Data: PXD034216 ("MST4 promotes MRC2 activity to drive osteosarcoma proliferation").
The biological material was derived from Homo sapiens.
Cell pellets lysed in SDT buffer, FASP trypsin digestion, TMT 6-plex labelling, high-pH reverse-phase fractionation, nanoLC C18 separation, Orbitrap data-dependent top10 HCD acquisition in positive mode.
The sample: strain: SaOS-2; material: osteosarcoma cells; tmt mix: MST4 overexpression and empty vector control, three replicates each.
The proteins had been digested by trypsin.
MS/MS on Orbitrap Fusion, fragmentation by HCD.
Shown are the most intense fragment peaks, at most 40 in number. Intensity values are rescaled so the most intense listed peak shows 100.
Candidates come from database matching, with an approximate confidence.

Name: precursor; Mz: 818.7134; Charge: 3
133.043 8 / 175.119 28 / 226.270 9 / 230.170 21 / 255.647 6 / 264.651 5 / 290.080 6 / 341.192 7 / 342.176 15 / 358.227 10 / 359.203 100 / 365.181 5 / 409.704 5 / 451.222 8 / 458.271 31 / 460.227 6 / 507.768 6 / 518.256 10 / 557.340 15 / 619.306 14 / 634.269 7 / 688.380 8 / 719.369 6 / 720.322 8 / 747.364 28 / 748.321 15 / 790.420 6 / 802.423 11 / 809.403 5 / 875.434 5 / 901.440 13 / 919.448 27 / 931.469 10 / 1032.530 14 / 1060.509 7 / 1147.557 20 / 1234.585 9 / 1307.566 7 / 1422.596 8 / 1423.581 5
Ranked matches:
1) (+229.16)-QC(+57.02)TQATLDSC(+57.02)EENMVVPSR, 0.99
Modified residues: a TMT 6/10/11-plex tag on the N-terminus, carbamidomethylation on C2 and carbamidomethylation on C10; Formula: C95[13C]4H165N28[15N]O37S3; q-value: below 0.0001; Protein match: Mitotic checkpoint serine/threonine-protein kinase BUB1 (BUB1, O43683); Protein positions: 632-650; Measured neutral mass: 2453.118 Da; Stretches of unproven order: A5-T6, P17-S18
Fragment assignments: y1 = 175.119 | y3 = 359.203 | y4 = 458.271 | y5 = 557.340 | y6 = 688.380 | y7 = 802.423 | y8 = 931.469 | y9 = 1060.509 | y11 = 1307.566 | y12 = 1422.596 | b1 = 358.227 | b2 = 518.256 | b3 = 619.306 | b4 = 747.364 | b6 = 919.448 | b7 = 1032.530 | b8 = 1147.557 | b9 = 1234.585 | y3-H2O = 341.192 | y3-NH3 = 342.176 | b6-H2O = 901.440 | a4 = 719.369 | internal C(+57.02)E = 290.080 | immonium C(cam) = 133.043 | intact tag = 230.170